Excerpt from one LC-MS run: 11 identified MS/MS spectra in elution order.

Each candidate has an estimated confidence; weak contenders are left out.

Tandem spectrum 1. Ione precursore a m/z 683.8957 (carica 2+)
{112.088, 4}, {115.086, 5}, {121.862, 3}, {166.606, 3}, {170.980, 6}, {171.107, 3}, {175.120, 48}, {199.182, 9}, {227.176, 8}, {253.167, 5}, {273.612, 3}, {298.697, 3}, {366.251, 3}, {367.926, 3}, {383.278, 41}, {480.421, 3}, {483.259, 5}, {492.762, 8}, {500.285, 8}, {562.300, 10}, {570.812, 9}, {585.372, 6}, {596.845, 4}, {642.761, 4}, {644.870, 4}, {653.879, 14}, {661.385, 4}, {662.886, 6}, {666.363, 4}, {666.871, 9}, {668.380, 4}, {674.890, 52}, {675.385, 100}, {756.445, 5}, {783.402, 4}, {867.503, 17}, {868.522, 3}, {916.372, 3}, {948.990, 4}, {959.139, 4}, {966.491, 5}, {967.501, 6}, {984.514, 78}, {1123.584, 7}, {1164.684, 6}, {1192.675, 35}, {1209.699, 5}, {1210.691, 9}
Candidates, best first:
  ILRPSDGKPVER | 90%
Molecular formula: C59H103N19O18
Calculated monoisotopic mass: 1365.7728 Da
Error: +2.9 ppm
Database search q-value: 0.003
Order taken from the database: P4-K8, P9-E11
Assigned peaks: imm(R-NH3) = 112.09 | y1 = 175.12 | a2 = 199.18 | b2 = 227.18 | b3-NH3 = 366.25 | b3 = 383.28 | y4-NH3 = 483.26 | y9(2+) = 492.76 | y4 = 500.29 | y10-NH3(2+) = 562.30 | y10(2+) = 570.81 | b11(2+) = 596.85 | y6-NH3 = 668.38 | parent-H2O(2+) = 674.89 | parent-NH3(2+) = 675.39 | y7-NH3 = 783.40 | b8 = 867.50 | y9 = 984.51 | y10-NH3 = 1123.58 | a11 = 1164.68 | b11 = 1192.68

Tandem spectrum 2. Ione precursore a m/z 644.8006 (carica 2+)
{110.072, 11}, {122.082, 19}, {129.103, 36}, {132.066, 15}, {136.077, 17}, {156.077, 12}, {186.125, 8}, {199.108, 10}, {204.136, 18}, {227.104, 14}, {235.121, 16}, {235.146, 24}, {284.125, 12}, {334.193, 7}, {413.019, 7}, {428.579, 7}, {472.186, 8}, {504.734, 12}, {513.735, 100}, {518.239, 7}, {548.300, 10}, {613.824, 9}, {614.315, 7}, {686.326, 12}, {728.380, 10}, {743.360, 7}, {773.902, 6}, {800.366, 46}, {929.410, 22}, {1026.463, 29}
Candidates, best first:
  YVPEGGPAGGDGGR | 90%
Molecular formula: C54H81N17O20
Calculated monoisotopic mass: 1287.5844 Da
Error: +1.8 ppm
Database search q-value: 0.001
Order taken from the database: Y1-V2, P7-R14
Assigned peaks: imm(Y) = 136.08 | int PE-CO = 199.11 | int PE = 227.10 | a2 = 235.15 | int PEG = 284.13 | y12-H2O(2+) = 504.73 | y12(2+) = 513.74 | y8 = 686.33 | y10 = 800.37 | y11 = 929.41 | y12 = 1026.46

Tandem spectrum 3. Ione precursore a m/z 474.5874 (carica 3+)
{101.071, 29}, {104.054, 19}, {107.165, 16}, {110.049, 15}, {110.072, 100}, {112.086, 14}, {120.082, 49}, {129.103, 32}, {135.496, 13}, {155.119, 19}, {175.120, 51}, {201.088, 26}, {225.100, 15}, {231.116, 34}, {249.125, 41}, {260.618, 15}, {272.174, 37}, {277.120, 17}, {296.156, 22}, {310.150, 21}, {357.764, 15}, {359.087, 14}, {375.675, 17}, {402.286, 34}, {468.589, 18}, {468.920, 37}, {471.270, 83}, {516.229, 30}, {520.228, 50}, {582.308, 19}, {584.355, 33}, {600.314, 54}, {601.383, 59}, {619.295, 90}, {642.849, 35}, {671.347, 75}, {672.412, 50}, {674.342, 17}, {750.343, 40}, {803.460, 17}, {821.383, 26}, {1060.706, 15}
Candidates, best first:
  HSAAH[Oxidation]VMAQAVKR | 98%
Molecular formula: C59H100N22O17S
Calculated monoisotopic mass: 1420.7358 Da
Error: +3.2 ppm
Order taken from the database: A3-H5, Q9-A10, V11-K12
Assigned peaks: imm(Q) = 101.07 | imm(M) = 104.05 | imm(H) = 110.07 | imm(R-NH3) = 112.09 | y1 = 175.12 | b2 = 225.10 | int VM = 231.12 | b5(2+) = 260.62 | b6(2+) = 310.15 | b7(2+) = 375.68 | y3 = 402.29 | parent-H2O(3+) = 468.59 | parent-NH3(3+) = 468.92 | b5 = 520.23 | y5-NH3 = 584.36 | y5 = 601.38 | b6 = 619.30 | y12(2+) = 642.85 | y6 = 672.41 | b7 = 750.34 | y7 = 803.46 | b8 = 821.38

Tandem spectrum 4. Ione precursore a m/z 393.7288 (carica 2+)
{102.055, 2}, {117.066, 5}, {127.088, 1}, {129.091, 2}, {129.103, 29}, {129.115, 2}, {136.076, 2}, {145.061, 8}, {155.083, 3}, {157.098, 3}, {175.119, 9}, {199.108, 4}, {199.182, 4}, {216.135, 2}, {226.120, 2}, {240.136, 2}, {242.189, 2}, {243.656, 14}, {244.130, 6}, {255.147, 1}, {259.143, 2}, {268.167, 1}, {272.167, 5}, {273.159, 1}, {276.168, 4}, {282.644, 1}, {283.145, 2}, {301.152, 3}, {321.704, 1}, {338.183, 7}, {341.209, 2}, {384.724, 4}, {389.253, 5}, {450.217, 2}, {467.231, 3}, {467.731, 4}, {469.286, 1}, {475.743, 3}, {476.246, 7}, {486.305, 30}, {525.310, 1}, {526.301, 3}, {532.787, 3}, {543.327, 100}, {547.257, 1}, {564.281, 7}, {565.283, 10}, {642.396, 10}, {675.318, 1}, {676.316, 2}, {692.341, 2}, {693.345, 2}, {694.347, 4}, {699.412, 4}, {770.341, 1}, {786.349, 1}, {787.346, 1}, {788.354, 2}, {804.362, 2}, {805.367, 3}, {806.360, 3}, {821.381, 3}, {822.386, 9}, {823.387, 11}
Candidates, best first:
  SGVGPITR | 99%
Molecular formula: C33H59N11O11
Calculated monoisotopic mass: 785.4396 Da
Error: +4.4 ppm
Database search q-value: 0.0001
Order taken from the database: none
Assigned peaks: a2 = 117.07 | int GP-CO = 127.09 | int GV-CO = 129.10 | imm(R) = 129.12 | b2 = 145.06 | int GP = 155.08 | int GV = 157.10 | y1 = 175.12 | a3 = 216.14 | b3-H2O = 226.12 | y4(2+) = 243.66 | b3 = 244.13 | y2-NH3 = 259.14 | int GPI = 268.17 | y5(2+) = 272.17 | a4 = 273.16 | y2 = 276.17 | b4-H2O = 283.15 | b4 = 301.15 | y6(2+) = 321.70 | y7-H2O(2+) = 341.21 | parent-H2O(2+) = 384.72 | y3 = 389.25 | y4 = 486.31 | y5-NH3 = 526.30 | y5 = 543.33 | y6 = 642.40 | y7 = 699.41

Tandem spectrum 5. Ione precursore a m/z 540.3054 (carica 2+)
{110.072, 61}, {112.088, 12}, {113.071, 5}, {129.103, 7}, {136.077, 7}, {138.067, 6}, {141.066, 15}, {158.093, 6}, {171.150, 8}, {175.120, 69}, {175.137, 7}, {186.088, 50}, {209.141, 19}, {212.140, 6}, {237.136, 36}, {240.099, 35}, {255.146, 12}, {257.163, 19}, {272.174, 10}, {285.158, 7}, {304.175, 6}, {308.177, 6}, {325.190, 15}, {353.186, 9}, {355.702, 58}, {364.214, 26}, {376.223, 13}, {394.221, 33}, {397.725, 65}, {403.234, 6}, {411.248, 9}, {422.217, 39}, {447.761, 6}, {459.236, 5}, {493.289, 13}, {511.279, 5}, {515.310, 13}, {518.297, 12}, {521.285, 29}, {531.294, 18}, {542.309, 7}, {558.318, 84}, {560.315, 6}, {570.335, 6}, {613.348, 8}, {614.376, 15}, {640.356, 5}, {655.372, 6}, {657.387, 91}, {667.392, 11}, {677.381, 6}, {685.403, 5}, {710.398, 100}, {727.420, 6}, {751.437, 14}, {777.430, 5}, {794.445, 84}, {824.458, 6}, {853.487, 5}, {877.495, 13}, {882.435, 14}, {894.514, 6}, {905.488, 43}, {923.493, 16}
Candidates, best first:
  [Gln->pyro-Glu]-QQIPARVER | 85%
Molecular formula: C46H78N16O14
Calculated monoisotopic mass: 1078.5883 Da
Error: +7.3 ppm
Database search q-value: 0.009
Order taken from the database: Q1-Q2, P4-R6, V7-E8
Assigned peaks: imm(R-NH3) = 112.09 | y1-NH3 = 158.09 | y1 = 175.12 | b2 = 240.10 | a3 = 325.19 | b3 = 353.19 | y6-NH3(2+) = 355.70 | y6(2+) = 364.21 | y3 = 403.23 | parent-H2O(2+) = 531.29 | y4-NH3 = 542.31 | y5-NH3 = 613.35 | b6 = 677.38 | y6-NH3 = 710.40 | y6 = 727.42 | a8 = 877.50 | b8 = 905.49

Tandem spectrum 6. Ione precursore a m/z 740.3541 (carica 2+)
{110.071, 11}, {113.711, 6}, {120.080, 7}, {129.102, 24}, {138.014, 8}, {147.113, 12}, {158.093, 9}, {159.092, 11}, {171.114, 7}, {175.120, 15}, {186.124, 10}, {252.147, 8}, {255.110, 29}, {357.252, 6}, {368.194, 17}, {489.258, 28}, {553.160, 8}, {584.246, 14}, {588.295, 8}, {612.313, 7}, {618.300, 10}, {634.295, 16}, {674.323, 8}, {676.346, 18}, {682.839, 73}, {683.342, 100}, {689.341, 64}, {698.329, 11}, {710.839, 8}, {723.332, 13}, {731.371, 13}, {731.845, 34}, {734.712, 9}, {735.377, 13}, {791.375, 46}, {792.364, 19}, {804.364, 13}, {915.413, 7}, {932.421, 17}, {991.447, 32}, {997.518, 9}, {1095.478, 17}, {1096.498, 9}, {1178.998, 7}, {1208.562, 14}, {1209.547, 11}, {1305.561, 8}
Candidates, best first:
  DRLYQDAEWAGR | 99%
Molecular formula: C64H94N20O21
Calculated monoisotopic mass: 1478.6902 Da
Error: +2.3 ppm
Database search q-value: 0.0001
Order taken from the database: W9-G11
Assigned peaks: y1-NH3 = 158.09 | imm(W) = 159.09 | y1 = 175.12 | b2-NH3 = 255.11 | b3-NH3 = 368.19 | y4 = 489.26 | y5 = 618.30 | y11-NH3(2+) = 674.32 | b5 = 676.35 | y11(2+) = 682.84 | y11(2+) isotope = 683.34 | y6 = 689.34 | parent-NH3(2+) = 731.85 | b6 = 791.38 | y7 = 804.36 | y8-NH3 = 915.41 | y8 = 932.42 | b8 = 991.45 | y9 = 1095.48 | y10 = 1208.56 | b11 = 1305.56

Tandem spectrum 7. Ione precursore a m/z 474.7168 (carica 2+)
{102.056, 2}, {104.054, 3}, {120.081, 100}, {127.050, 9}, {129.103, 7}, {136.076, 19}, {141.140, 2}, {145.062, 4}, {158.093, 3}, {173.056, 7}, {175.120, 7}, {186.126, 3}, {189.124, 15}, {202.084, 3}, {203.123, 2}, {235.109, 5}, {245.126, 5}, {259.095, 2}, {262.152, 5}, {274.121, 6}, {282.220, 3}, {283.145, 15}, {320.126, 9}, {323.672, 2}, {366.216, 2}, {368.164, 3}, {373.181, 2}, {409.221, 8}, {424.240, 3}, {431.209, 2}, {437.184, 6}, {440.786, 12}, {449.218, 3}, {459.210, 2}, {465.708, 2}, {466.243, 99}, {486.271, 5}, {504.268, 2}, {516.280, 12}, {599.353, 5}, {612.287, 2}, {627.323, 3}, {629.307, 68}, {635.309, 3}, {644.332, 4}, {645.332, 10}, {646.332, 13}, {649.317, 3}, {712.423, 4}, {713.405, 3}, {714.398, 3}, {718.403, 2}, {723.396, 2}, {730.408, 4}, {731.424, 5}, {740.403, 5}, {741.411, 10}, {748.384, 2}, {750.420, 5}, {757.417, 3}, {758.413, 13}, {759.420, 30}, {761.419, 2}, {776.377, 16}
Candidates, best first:
  GDFYGFSR | 99%
Molecular formula: C44H57N11O13
Calculated monoisotopic mass: 947.4137 Da
Error: +5.6 ppm
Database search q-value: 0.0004
Order taken from the database: G1-D2
Assigned peaks: imm(F) = 120.08 | imm(Y) = 136.08 | a2 = 145.06 | y1-NH3 = 158.09 | b2 = 173.06 | y1 = 175.12 | int FS = 235.11 | y2-NH3 = 245.13 | y2 = 262.15 | b3 = 320.13 | int FYG = 368.16 | y3 = 409.22 | y4-NH3 = 449.22 | parent-H2O(2+) = 465.71 | y4 = 466.24 | y5-NH3 = 612.29 | y5 = 629.31 | y6 = 776.38

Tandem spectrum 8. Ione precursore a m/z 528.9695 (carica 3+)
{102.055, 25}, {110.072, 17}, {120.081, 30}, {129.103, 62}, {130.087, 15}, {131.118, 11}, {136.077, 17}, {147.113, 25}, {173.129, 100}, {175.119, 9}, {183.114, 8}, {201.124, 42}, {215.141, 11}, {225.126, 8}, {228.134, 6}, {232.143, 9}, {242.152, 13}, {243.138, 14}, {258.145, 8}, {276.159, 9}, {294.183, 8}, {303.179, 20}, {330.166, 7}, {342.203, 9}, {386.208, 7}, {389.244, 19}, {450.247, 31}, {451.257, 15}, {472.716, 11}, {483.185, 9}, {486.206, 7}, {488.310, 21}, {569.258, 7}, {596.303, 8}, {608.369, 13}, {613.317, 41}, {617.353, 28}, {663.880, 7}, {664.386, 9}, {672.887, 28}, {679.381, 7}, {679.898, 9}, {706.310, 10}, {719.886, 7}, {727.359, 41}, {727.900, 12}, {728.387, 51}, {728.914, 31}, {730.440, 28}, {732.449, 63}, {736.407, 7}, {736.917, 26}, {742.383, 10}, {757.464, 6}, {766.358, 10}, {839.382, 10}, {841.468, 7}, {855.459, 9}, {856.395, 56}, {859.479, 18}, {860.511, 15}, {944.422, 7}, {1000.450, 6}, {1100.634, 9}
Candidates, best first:
  INKEGALELEVLEK | 99%
Molecular formula: C70H121N17O24
Calculated monoisotopic mass: 1583.8770 Da
Error: +6.1 ppm
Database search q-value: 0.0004
Order taken from the database: K3-E4, G5-L7
Assigned peaks: imm(E) = 102.06 | y1-H2O = 129.10 | y1-NH3 = 130.09 | y1 = 147.11 | b2 = 228.13 | int GAL = 242.15 | b4(2+) = 243.14 | y2-H2O = 258.15 | y2 = 276.16 | int LEV = 342.20 | int KEGA = 386.21 | y3 = 389.24 | y4 = 488.31 | b6-NH3 = 596.30 | y5 = 617.35 | y12(2+) = 679.38 | b13(2+) = 719.89 | y13-NH3(2+) = 727.90 | y6 = 730.44 | y13(2+) = 736.41 | y7-H2O = 841.47 | b8 = 855.46 | y7 = 859.48 | y10 = 1100.63

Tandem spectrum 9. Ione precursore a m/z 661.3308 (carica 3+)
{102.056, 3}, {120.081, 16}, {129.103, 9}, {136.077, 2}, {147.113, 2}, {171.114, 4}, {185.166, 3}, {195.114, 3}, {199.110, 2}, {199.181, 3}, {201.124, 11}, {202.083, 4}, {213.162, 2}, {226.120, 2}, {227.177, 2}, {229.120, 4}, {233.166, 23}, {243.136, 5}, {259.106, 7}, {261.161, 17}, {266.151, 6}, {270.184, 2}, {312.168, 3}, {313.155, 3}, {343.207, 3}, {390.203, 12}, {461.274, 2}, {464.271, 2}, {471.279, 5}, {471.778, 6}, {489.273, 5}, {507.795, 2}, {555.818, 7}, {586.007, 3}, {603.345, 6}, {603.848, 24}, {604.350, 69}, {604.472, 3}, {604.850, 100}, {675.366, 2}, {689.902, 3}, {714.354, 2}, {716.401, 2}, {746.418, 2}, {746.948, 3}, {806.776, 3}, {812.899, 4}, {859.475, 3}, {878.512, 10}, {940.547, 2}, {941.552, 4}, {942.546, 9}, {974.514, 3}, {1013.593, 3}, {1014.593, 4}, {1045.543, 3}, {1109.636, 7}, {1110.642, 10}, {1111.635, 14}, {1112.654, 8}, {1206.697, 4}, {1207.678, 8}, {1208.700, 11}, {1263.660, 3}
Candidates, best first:
  SNGVPTYFAADIAYHLDK | 90%
Molecular formula: C91H132N22O28
Calculated monoisotopic mass: 1980.9581 Da
Error: +6.3 ppm
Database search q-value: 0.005
Order taken from the database: S1-N2, P5-Y7, F8-A9, I12-D17
Assigned peaks: imm(F) = 120.08 | y1-H2O = 129.10 | imm(Y) = 136.08 | y1 = 147.11 | b2 = 202.08 | b3 = 259.11 | y14(2+) = 812.90 | y7 = 859.48 | y8 = 974.51 | y9 = 1045.54 | y11 = 1263.66

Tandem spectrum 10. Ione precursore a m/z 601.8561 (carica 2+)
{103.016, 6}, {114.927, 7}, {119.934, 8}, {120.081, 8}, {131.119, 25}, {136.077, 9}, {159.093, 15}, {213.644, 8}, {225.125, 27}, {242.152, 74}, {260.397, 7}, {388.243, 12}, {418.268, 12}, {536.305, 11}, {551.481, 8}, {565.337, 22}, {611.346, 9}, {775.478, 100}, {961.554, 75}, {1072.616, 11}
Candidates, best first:
  IQWPIFGTLK | 90%
Molecular formula: C60H91N13O13
Calculated monoisotopic mass: 1201.6859 Da
Error: +9.7 ppm
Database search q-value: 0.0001
Order taken from the database: I1-Q2, P4-I5, G7-K10
Assigned peaks: imm(F) = 120.08 | imm(W) = 159.09 | b2-NH3 = 225.13 | b2 = 242.15 | y7(2+) = 388.24 | y4 = 418.27 | y9-H2O(2+) = 536.31 | y5 = 565.34 | y7 = 775.48 | y8 = 961.55

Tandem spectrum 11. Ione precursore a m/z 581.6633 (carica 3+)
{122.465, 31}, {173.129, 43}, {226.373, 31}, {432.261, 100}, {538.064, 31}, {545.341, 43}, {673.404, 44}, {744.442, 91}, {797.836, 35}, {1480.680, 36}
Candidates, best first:
  TVDEAVSLALAQLGISR | 90%
Molecular formula: C75H131N21O26
Calculated monoisotopic mass: 1741.9574 Da
Error: +6.1 ppm
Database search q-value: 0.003
Order taken from the database: T1-L10, G14-R17
Assigned peaks: a2 = 173.13 | y4 = 432.26 | y5 = 545.34 | y6 = 673.40 | y7 = 744.44

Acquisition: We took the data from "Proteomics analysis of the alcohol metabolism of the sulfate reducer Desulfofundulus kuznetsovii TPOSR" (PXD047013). Source organism: Desulfofundulus sp. TPOSR. Conditions of this sample: strain: TPOSR (DSM 110707); genome: GCF_011393055.1; material: cells; treatment: lactate (20 mM) as electron donor; time: mid-exponential phase. Proteins were subjected to digestion with trypsin. Precursors were fragmented using HCD; instrument: Orbitrap Exploris 480.